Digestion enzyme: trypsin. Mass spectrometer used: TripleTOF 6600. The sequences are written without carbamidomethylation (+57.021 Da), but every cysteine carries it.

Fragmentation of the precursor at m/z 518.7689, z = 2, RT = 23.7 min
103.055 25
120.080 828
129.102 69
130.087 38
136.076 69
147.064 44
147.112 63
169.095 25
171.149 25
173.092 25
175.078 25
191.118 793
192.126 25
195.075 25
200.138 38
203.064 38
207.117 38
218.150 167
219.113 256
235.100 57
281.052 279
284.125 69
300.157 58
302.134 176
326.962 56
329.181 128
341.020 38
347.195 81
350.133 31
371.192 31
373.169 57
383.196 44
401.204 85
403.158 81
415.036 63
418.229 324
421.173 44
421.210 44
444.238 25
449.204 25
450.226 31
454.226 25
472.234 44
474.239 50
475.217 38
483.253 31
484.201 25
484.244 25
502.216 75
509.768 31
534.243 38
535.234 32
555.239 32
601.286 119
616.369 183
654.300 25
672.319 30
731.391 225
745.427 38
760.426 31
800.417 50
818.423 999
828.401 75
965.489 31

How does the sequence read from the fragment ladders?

In neutral form, the 2+ precursor at m/z 518.7689 has a mass of 1035.523 Da.

Stepping through the y ions from the C-terminus, beginning from water plus a proton (19.018):
y1 147.112: +128.094 = K
y2 218.150: +71.038 = A
y3 347.195: +129.045 = E
y4 418.229: +71.034 = A
y6 616.369: +198.140 = maybe V + V
y7 731.391: +115.022 = D
y8 818.423: +87.032 = S
y9 965.489: +147.066 = F
How far from the last y ion to MH+? 71.04 = A

In the b series, reading runs from the N-terminus and begins at a proton (1.007):
b2 219.113: +218.106 = a mass that would fit A + F
b4 421.173: +202.060 = a mass that would fit A + M, or D + S

From these steps alone: AFSD<198.140>AEAK.

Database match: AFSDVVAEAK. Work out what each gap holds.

Gap 198.140 -> VV (198.137)
Whole peptide: calculated 1035.524 Da, measured 1035.523.

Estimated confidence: 99%
Assignments: 818.423 y8 | 120.080 imm F | 191.118 a2 | 418.229 y4 | 219.113 b2 | 731.391 y7 | 616.369 y6 | 302.134 int SDV | 218.150 y2 | 329.181 y3-H2O | 401.204 y4-NH3 | 403.158 b4-H2O | 347.195 y3 | 129.102 y1-H2O | 284.125 int SDV-H2O | 147.112 y1 | 300.157 int VAE | 474.239 y9-H2O^2+ | 800.417 y8-H2O | 421.173 b4 | 130.087 y1-NH3 | 200.138 y2-H2O | 203.064 int SD | 350.133 int FSD | 371.192 int VAEA | 483.253 y9^2+ | 509.768 p-H2O^2+ | 965.489 y9 | 449.204 int FSDV